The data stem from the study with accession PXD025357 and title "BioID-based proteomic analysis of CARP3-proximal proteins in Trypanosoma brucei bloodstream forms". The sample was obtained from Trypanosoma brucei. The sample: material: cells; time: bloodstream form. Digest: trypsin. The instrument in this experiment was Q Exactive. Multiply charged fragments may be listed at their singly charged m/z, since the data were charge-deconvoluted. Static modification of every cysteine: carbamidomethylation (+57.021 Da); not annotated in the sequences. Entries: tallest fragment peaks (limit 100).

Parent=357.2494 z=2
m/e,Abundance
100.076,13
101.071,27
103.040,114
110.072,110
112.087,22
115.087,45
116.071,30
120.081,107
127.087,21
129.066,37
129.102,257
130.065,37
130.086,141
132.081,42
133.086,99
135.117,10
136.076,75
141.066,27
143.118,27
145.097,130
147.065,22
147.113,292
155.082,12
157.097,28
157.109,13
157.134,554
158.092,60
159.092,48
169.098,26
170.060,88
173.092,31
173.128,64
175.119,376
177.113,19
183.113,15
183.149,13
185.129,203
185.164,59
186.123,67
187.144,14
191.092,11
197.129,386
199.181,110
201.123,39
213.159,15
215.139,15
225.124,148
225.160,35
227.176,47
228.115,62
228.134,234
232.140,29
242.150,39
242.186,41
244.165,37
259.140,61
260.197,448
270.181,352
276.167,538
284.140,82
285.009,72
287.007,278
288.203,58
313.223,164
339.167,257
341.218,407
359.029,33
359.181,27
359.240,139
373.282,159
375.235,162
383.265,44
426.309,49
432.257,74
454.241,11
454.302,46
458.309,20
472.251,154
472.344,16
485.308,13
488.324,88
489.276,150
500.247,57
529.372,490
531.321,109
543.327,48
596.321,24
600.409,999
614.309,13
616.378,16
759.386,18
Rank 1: IAGVIIK, probability 99%
PTMs: none; Calculated mass: 712.4847 Da; Cleavages seen: 6 of 6; Source protein: adenine phosphoribosyltransferase (Tb07.43M14.180, Q57V32); Precursor neutral mass: 712.484 Da; Stretches of unproven order: none
Assigned peaks: 600.41 is y6; 157.13 is a2; 529.37 is y5; 260.20 is y2; 341.22 is b4; 270.18 is GVI internal; 147.11 is y1; 129.10 is y1-18; 228.13 is AGV internal; 185.13 is b2; 313.22 is a4; 373.28 is y3; 130.09 is y1-17; 426.31 is a5; 454.30 is b5; 383.27 is GVII internal; 242.19 is y2-18; 242.15 is b3